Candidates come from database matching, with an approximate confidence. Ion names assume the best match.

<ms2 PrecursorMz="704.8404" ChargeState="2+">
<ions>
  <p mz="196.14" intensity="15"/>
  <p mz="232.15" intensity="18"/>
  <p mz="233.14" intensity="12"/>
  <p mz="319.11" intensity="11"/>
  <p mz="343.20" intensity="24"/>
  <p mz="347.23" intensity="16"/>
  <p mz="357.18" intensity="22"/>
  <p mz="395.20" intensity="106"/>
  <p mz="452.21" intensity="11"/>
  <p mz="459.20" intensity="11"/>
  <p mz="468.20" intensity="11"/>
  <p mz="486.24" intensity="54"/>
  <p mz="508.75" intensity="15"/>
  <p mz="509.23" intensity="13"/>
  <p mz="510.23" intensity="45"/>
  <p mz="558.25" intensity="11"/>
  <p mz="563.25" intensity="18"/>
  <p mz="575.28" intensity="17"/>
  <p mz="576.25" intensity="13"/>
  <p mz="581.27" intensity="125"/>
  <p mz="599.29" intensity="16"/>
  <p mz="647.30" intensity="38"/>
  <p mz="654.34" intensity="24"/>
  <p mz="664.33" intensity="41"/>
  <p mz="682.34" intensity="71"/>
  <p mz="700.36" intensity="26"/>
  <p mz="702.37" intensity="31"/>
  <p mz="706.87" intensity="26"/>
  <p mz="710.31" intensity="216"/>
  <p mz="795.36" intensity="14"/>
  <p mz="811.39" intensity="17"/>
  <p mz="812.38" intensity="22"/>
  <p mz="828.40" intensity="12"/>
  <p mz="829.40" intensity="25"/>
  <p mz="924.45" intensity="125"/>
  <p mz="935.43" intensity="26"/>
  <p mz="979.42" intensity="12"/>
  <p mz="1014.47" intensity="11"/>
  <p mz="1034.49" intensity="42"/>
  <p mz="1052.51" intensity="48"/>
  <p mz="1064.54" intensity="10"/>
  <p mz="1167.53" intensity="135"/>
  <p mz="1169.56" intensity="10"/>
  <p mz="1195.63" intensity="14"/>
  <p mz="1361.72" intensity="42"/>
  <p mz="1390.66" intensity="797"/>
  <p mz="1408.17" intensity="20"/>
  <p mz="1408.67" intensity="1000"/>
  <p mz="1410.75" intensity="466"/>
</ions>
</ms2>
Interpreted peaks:
- 395.20: y3
- 510.23: y4
- 581.27: y5
- 710.31: y6
- 924.45: y7
- 1052.51: y8
- 1167.53: y9
- 357.18: b3
- 828.40: b6
- 1014.47: b8
- 563.25: y5-H2O
- 1034.49: y8-H2O
- 682.34: b5-NH3
- 811.39: b6-NH3
- 1408.67: parent
Assignment: QIDQK[+86.0368]EADYGR
Certainty: 90%
Lower-ranked matches: -
Modifications: hydroxyisobutyrylation on K5
Chemical formula: C59H93N17O23
Calculated monoisotopic mass: 1407.6630 Da
Matched intensity: 51%
Bond coverage: 7 of 10
Organism: Mus musculus
Neutral mass: 1407.666 Da

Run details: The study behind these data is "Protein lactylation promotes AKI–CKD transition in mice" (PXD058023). Sample: Mus musculus. Sample details: material: kidney. The proteins underwent trypsin digestion. MS instrument: timsTOF Pro. These are deconvoluted peaks, so an ion of higher charge, the precursor included, can appear at its 1+ m/z.